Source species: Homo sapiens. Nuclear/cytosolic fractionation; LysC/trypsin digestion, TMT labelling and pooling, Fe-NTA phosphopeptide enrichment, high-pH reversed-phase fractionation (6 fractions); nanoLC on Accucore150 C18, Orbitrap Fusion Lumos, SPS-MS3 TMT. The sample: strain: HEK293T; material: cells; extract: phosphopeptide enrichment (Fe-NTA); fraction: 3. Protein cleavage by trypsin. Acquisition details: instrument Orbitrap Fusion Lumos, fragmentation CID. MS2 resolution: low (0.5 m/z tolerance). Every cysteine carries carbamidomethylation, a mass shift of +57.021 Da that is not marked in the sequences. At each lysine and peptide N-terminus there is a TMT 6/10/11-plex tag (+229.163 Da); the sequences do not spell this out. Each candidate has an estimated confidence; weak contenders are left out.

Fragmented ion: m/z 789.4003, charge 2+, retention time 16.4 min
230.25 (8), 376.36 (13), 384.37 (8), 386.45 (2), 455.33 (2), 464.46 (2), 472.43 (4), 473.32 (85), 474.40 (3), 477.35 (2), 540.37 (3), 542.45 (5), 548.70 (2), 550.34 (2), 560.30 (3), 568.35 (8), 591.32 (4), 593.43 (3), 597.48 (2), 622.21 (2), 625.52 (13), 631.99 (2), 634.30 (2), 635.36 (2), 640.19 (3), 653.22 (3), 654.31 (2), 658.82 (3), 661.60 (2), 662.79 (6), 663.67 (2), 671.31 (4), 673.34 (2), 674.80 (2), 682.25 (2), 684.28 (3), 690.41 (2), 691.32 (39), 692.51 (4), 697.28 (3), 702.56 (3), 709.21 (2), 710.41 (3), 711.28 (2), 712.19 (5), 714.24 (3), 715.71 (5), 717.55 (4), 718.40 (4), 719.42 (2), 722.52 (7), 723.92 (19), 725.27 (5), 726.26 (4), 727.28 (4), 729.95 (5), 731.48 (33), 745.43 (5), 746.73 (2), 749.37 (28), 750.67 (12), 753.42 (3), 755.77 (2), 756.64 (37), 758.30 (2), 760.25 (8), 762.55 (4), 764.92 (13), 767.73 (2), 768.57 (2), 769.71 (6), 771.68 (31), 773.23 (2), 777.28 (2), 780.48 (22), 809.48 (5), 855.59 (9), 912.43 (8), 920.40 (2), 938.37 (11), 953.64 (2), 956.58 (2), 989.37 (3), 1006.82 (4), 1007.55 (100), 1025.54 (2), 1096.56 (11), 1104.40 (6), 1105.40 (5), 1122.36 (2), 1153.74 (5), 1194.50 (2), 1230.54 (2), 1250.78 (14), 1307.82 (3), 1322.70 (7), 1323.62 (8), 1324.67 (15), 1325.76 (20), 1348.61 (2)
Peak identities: 376.36 = y1, 473.32 = y2, 384.37 = b2, 568.35 = b4, 625.52 = b5, 722.52 = b6, 809.48 = b7, 938.37 = b8, 542.45 = y3-H3PO4, 671.31 = y4-H3PO4, 855.59 = y6-H3PO4, 912.43 = y7-H3PO4, 1096.56 = y9-H3PO4, 1153.74 = y10-H3PO4, 1007.55 = b9-H3PO4, 780.48 = precursor-H2O 2+, 474.40 = y2 iso1
Top hit: PGPSGPSES[Phospho]PK
Posterior probability: 99%
Modifications: phosphorylation on S9; Molecular formula: C60[13C]8H111N14[15N]2O24P; Calculated monoisotopic mass: 1576.7904 Da; Mass error: -2.7 ppm; Explained intensity: 39%; Source protein: Chromosome alignment-maintaining phosphoprotein 1 (CHAMP1, Q96JM3); Organism: Homo sapiens